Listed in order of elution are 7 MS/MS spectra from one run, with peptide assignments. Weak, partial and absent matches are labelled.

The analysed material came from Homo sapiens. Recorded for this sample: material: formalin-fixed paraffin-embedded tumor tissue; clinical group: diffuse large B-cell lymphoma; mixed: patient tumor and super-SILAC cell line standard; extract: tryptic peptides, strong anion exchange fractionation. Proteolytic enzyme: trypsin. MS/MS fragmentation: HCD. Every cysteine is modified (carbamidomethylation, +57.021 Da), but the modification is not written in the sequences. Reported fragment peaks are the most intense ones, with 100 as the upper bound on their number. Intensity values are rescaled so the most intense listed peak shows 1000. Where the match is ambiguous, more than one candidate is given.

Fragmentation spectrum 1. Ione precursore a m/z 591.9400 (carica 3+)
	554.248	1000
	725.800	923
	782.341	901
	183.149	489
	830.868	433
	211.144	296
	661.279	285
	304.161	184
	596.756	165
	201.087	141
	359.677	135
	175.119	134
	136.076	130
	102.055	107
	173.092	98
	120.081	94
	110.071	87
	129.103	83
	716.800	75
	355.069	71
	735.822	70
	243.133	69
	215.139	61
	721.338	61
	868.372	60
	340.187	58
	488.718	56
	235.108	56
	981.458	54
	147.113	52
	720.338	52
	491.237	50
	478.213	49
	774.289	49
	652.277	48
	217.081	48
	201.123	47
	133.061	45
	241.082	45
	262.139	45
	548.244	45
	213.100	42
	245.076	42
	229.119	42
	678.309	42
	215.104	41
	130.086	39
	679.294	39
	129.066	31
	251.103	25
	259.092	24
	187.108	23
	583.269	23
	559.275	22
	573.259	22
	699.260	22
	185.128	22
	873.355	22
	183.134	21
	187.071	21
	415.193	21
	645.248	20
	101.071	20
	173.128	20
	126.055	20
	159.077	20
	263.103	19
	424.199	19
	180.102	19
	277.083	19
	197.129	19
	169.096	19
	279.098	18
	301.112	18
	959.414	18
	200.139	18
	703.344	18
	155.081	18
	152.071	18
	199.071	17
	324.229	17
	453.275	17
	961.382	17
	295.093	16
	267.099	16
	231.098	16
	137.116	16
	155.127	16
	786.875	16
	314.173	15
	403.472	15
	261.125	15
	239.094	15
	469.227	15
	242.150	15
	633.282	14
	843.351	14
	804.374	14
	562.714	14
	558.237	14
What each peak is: 175.119: y1; 304.161: y2; 359.677: y5^2; 424.199: y6^2; 488.718: y7^2; 596.756: y9^2; 661.279: y10^2; 725.800: y11^2; 782.341: y12^2; 830.868: y13^2; 554.248: y13^3; 211.144: b2; 324.229: b3; 453.275: b4; 415.193: y3-H2O; 959.414: y7-NH3; 652.277: y10-H2O^2; 716.800: y11-H2O^2; 183.149: a2; 199.071: internal-ES-H2O; 215.139: internal-LQ(+0.98)-CO; 217.081: internal-ES; 231.098: internal-Q(+0.98)E-CO; 241.082: internal-Q(+0.98)E-H2O; 243.133: internal-LQ(+0.98); 259.092: internal-Q(+0.98)E; 340.187: internal-PLQ(+0.98); 469.227: internal-PLQ(+0.98)E; 102.055: Imm-E
Best match: LPLQ(+0.98)ESEEEEREER (high, 90%)
Calculated mass: 1772.8065 Da; Residues whose order the peaks leave open: S6-E7, E10-E12

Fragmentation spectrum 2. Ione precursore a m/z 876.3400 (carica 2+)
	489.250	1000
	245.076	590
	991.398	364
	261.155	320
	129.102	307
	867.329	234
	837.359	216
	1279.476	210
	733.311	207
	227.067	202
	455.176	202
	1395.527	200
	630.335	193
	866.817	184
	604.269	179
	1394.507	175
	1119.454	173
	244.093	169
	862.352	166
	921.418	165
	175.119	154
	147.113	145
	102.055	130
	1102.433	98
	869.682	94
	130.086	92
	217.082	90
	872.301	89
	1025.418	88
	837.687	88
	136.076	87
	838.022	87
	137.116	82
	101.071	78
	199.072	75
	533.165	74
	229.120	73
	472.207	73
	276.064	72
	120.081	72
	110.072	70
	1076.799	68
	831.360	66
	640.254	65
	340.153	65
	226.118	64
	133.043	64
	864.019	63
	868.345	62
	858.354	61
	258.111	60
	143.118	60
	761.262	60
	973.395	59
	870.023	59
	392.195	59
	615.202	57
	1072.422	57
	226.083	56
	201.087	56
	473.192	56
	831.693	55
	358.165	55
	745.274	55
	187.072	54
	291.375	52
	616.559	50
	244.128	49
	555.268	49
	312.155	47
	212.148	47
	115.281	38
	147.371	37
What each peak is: 147.113: y1; 261.155: y2; 392.195: y3; 489.250: y4; 604.269: y5; 733.311: y6; 862.352: y7; 991.398: y8; 1119.454: y9; 1279.476: y10; 640.254: y10^2; 1394.507: y11; 245.076: b2; 358.165: b3; 473.192: b4; 761.262: b6; 129.102: y1-H2O; 130.086: y1-NH3; 244.128: y2-NH3; 973.395: y8-H2O; 1102.433: y9-NH3; 227.067: b2-H2O; 340.153: b3-H2O; 455.176: b4-H2O; 615.202: b5-H2O; 872.301: b7-H2O; 102.055: a1; 217.082: a2; 867.329: prec-H2O^2; 276.064: internal-N(+0.98)C; 533.165: internal-N(+0.98)CQE; 101.071: Imm-Q; 133.043: Imm-C(cam)
Best match: EDLN(+0.98)CQEEEDPMNK (very high, 99%)
Calculated mass: 1750.6662 Da; Residues whose order the peaks leave open: E1-D2

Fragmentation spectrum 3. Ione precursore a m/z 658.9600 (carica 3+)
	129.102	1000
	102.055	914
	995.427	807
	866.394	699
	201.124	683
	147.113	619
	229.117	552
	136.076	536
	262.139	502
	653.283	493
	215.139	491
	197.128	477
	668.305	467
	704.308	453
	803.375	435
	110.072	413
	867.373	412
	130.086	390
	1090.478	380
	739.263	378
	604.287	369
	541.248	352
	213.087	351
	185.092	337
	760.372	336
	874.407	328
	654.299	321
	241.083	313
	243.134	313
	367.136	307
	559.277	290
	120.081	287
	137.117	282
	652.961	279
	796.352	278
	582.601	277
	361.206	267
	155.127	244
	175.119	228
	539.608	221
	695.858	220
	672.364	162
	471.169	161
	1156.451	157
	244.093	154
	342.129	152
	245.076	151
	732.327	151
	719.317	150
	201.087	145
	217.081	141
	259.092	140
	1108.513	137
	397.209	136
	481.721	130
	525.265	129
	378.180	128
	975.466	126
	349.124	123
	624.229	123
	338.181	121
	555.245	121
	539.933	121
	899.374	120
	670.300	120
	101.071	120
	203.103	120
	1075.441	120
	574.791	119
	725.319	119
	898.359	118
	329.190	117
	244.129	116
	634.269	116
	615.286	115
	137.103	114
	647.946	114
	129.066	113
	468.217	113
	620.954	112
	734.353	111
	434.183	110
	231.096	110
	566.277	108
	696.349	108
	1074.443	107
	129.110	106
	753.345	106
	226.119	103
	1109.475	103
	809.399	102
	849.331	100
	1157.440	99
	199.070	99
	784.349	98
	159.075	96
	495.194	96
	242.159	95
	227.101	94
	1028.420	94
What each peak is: 147.113: y1; 262.139: y2; 361.206: y3; 604.287: y5; 719.317: y6; 866.394: y7; 995.427: y8; 1108.513: y9; 582.601: y14^3; 367.136: b3; 495.194: b4; 624.229: b5; 739.263: b6; 867.373: b7; 434.183: b7^2; 1109.475: b9; 555.245: b9^2; 129.102: y1-H2O; 130.086: y1-NH3; 244.129: y2-H2O; 732.327: y12-NH3^2; 796.352: y13-NH3^2; 349.124: b3-H2O; 481.721: b8-H2O^2; 652.961: prec-H2O^3; 653.283: prec-NH3^3; 101.071: Imm-Q; 102.055: Imm-E; 110.072: Imm-H; 120.081: Imm-F
Best match: N(+0.98)NHQEDKIEFDNEVDK (low, 55%) or NN(+0.98)HQEDKIEFDNEVDK (low, 45%)
Positional isomers that this scan does not fully resolve.

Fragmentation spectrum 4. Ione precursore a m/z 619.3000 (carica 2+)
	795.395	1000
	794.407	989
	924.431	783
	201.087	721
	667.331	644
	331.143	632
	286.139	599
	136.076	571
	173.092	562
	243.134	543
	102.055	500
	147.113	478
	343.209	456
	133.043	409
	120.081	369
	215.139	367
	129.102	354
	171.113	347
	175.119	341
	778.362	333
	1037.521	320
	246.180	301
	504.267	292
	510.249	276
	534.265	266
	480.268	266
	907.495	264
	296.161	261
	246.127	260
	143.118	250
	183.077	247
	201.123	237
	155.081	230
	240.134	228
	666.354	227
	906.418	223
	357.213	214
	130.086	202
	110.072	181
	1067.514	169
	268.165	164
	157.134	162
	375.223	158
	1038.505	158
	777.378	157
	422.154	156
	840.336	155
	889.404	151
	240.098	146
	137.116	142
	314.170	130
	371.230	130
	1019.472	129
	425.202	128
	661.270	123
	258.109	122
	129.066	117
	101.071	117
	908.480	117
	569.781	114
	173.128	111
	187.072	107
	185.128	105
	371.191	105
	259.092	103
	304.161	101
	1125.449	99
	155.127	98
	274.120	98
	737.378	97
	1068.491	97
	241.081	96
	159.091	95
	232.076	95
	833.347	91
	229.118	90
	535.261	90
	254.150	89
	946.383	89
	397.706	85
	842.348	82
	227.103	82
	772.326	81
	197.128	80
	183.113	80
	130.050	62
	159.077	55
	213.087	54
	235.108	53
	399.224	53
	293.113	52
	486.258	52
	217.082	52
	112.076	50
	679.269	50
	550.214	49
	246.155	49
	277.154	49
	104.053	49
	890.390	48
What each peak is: 147.113: y1; 246.180: y2; 375.223: y3; 504.267: y4; 667.331: y5; 795.395: y6; 924.431: y7; 1037.521: y8; 201.087: b2; 314.170: b3; 129.102: y1-H2O; 130.086: y1-NH3; 357.213: y3-H2O; 486.258: y4-H2O; 777.378: y6-H2O; 778.362: y6-NH3; 906.418: y7-H2O; 510.249: y8-H2O^2; 183.077: b2-H2O; 296.161: b3-H2O; 425.202: b4-H2O; 102.055: a1; 173.092: a2; 371.191: internal-LEQ; 422.154: internal-YEE; 550.214: internal-EQYE; 101.071: Imm-Q; 136.076: Imm-Y
Best match: Q(+0.98)ALEQYEEVK (very high, 99%)
Calculated mass: 1236.5874 Da; Residues whose order the peaks leave open: Q1-A2

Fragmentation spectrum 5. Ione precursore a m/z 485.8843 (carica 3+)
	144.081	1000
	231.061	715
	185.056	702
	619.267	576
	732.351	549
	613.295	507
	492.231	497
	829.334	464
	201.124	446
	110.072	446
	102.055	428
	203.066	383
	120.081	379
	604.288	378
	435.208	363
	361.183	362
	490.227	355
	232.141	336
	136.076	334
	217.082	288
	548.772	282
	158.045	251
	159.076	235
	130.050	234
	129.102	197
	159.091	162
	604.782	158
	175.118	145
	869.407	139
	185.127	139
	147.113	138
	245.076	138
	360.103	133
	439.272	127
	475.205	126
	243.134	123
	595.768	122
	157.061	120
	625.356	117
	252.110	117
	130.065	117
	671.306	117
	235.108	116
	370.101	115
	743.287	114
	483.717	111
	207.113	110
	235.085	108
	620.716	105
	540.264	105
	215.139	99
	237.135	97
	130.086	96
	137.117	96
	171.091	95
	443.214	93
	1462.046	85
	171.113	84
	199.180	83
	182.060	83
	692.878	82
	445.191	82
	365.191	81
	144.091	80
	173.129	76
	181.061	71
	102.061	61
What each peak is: 175.118: y1; 232.141: y2; 361.183: y3; 490.227: y4; 619.267: y5; 732.351: y6; 869.407: y7; 435.208: y7^2; 492.231: y8^2; 548.772: y9^2; 613.295: y10^2; 231.061: b2; 360.103: b3; 483.717: b8^2; 540.264: y9-NH3^2; 604.288: y10-H2O^2; 604.782: y10-NH3^2; 203.066: a2; 215.139: internal-EL-CO; 217.082: internal-DE-CO; 243.134: internal-EL; 245.076: internal-DE; 252.110: internal-NH; 365.191: internal-LNH; 102.055: Imm-E; 110.072: Imm-H
Best match: N(+0.98)DELNHLEEEGR (very high, 99%)
Calculated mass: 1454.6274 Da; Residues whose order the peaks leave open: N1-D2

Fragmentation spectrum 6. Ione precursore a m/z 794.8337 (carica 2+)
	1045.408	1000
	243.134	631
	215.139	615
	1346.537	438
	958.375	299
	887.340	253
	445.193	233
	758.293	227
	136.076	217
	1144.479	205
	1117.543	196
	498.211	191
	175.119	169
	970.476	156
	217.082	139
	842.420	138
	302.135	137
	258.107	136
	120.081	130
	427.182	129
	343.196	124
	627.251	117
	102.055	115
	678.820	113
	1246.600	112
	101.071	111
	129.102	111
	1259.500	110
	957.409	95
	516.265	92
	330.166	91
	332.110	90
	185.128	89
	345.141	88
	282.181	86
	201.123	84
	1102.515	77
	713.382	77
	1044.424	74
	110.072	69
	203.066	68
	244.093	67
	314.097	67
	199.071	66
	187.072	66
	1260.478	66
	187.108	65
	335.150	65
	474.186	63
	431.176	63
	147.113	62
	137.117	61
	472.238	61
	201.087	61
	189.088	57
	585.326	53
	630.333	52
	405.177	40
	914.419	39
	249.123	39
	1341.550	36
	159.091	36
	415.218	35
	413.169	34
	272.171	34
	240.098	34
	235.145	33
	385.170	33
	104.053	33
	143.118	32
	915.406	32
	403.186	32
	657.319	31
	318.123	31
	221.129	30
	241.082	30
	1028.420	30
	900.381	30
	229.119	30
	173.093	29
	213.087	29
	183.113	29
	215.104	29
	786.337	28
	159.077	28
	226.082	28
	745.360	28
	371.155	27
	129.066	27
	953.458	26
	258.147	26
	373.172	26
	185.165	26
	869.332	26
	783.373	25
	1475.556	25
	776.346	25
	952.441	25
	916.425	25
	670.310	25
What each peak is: 175.119: y1; 335.150: y2; 498.211: y3; 627.251: y4; 758.293: y5; 887.340: y6; 958.375: y7; 1045.408: y8; 1144.479: y9; 1259.500: y10; 1346.537: y11; 243.134: b2; 330.166: b3; 445.193: b4; 318.123: y2-NH3; 869.332: y6-H2O; 427.182: b4-H2O; 215.139: a2; 159.077: internal-SA; 173.093: internal-AQ(+0.98)-CO; 187.108: internal-VS; 189.088: internal-ES-CO; 199.071: internal-ES-H2O; 201.087: internal-AQ(+0.98); 203.066: internal-SD; 215.104: internal-DV; 217.082: internal-ES; 258.147: internal-VSA; 302.135: internal-SDV; 314.097: internal-ESD-H2O; 332.110: internal-ESD; 373.172: internal-DVSA; 431.176: internal-ESDV; 102.055: Imm-E; 104.053: Imm-M; 136.076: Imm-Y
Best match: LESDVSAQ(+0.98)MEYCR (very high, 99%)
Calculated mass: 1587.6545 Da; Residues whose order the peaks leave open: L1-E2

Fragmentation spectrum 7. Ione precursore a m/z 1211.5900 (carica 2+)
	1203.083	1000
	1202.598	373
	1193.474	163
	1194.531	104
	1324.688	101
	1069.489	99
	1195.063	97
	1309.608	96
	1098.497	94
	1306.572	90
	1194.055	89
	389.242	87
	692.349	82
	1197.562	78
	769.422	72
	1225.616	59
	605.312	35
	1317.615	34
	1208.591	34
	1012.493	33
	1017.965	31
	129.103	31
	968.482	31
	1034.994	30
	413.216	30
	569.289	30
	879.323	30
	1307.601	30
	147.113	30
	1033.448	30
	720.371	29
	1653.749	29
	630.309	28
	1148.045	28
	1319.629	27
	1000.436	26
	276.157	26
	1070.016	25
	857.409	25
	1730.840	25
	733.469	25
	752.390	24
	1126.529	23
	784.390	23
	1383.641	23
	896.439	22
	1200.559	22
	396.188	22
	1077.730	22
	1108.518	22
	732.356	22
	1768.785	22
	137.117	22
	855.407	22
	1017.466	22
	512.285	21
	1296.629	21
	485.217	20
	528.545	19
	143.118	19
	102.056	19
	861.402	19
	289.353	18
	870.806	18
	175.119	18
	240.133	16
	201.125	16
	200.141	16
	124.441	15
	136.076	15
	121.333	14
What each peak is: 147.113: y1; 276.157: y2; 389.242: y3; 605.312: y5; 692.349: y6; 855.407: y7; 1098.497: y9; 1197.562: y10; 1296.629: y11; 1653.749: y14; 1768.785: y15; 769.422: b6; 1012.493: b8; 1126.529: b9; 1225.616: b10; 1324.688: b11; 784.390: b13^2; 1730.840: b14; 1017.466: b17^2; 129.103: y1-H2O; 752.390: b6-NH3; 1108.518: b9-H2O; 1208.591: b10-NH3; 857.409: b14-NH3^2; 1202.598: prec-H2O^2; 1203.083: prec-NH3^2; 102.056: Imm-E; 136.076: Imm-Y; 1017.965: b17^2 13C
Best match: (+42.01)-QKQVKDNENVVNEYSSELEK (very high, 99%)
Calculated mass: 2421.1660 Da; Residues whose order the peaks leave open: Q1-K5, N7-E8, N12-E13, S16-E17